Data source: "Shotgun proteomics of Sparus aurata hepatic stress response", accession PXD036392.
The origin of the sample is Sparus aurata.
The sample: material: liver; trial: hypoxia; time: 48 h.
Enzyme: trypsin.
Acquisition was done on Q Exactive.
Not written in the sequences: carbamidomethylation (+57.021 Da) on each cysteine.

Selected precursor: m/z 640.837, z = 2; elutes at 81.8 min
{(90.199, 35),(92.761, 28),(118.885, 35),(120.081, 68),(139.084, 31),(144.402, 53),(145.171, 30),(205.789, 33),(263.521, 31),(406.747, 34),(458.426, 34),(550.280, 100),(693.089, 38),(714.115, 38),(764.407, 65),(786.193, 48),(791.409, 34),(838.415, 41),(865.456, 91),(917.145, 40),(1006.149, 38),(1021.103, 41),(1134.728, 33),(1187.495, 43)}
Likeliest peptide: VSTQTTLPMFR
Confidence: strong
Modifications: none; Calculated monoisotopic mass: 1279.6595 Da; Cleavages seen: 3 of 10; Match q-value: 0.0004; Source protein: Sorting nexin-1 (SNX1, A0A671VPE9); Taxon: Sparus aurata; Residues the ladder does not order: V1-Q4, T6-L7, P8-R11
Explained peaks:
120.081 imm F
550.280 y4
764.407 y6
865.456 y7